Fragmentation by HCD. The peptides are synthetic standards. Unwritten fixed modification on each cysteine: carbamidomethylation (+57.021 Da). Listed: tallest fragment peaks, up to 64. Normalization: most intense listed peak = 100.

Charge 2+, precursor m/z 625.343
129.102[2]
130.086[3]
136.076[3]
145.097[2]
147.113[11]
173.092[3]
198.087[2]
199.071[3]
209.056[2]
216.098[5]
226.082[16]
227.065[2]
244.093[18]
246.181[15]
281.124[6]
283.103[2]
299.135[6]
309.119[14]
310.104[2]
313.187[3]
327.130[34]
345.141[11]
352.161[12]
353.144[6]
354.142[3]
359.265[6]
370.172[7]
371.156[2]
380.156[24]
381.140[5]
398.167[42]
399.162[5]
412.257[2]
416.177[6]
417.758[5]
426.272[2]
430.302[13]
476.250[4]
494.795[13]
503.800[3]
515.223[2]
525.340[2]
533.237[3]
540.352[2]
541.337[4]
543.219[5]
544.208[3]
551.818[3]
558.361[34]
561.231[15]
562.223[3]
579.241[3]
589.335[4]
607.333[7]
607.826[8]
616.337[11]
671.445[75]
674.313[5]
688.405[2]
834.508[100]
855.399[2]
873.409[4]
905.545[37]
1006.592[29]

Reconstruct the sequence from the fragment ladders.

Precursor (2+) at m/z 625.343: neutral mass 1248.671 Da.

In the y series, reading runs from the C-terminus and begins at water plus a proton (19.018):
y1 147.113: +128.095 = K
y2 246.181: +99.068 = V
y3 359.265: +113.084 = L/I
y4 430.302: +71.037 = A
y5 558.361: +128.059 = Q
y6 671.445: +113.084 = L/I
y7 834.508: +163.063 = Y
y8 905.545: +71.037 = A
y9 1006.592: +101.047 = T
From the last y ion up to MH+: 243.09 = perhaps D + Q, or E + N, or G + W (order unknown)

b series, read from the N-terminus, beginning at a proton (1.007):
b2 244.093: +243.086 = perhaps D + Q, or E + N, or G + W (order unknown)
b3 345.141: +101.048 = T
b4 416.177: +71.036 = A
b5 579.241: +163.064 = Y

That gives <gap 243.086>TAYLQALVK; these steps do not settle the rest. Any L could be I.

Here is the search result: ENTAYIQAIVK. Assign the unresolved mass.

243.086: EN, 243.086 by calculation
The whole peptide comes to 1248.671 Da, against 1248.671 measured.

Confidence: 99%
Peak labels:
y7 834.51
y6 671.45
b4-H2O 398.17
y8 905.55
b3-H2O 327.13
y5 558.36
y9 1006.59
b2 244.09
b2-H2O 226.08
y2 246.18
b5-H2O 561.23
y9-H2O^2+ 494.80
y4 430.30
precursor-H2O^2+ 616.34
b3 345.14
y1 147.11
y3 359.27
b4 416.18
a2 216.10
b6-H2O 674.31
y7^2+ 417.76
y5-NH3 541.34
b8-H2O 873.41
AYIQ internal 476.25
y10-H2O^2+ 551.82
b5 579.24
y9^2+ 503.80
IQA internal 313.19
y1-NH3 130.09
imm Y 136.08
TA internal 173.09
b2-NH3 227.07
TA-CO internal 145.10
IQAI internal 426.27
QAIV internal 412.26
y1-H2O 129.10